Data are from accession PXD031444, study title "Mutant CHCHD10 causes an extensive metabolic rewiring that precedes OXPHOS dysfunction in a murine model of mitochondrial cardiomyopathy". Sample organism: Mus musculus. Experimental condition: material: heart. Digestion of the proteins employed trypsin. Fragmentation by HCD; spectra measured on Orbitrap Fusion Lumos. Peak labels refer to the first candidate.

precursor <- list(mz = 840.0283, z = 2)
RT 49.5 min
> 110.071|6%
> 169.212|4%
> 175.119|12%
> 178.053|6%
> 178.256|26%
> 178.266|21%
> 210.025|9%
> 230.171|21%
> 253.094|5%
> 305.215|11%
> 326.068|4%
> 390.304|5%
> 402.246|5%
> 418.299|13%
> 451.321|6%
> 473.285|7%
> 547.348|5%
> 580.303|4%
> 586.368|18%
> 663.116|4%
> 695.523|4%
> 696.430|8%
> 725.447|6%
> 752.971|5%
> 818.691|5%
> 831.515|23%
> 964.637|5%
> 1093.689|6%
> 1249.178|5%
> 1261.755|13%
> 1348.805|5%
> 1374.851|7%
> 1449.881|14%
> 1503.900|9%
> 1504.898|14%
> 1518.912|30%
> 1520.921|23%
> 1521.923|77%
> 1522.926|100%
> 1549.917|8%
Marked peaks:
175.119: y1 +R
402.246: y3 +NI
473.285: y4 +A
586.368: y5 +L
1261.755: y8 +NK[TMTpro]E
418.299: b1 +[TMTpro]-I
964.637: b3 +NK[TMTpro]
1093.689: b4 +E
547.348: b4²⁺
696.430: b7²⁺ +LAN
752.971: b8²⁺ +I
390.304: a1
831.515: p-NH3²⁺
305.215: cleaved tag
Ranked matches:
1) [TMTpro]-INK[TMTpro]ELANIR - confident
Monoisotopic mass: 1678.0387 Da | Share of listed intensity explained: 24% | Measured neutral mass: 1678.042 Da | Residues the ladder does not order: N2-K3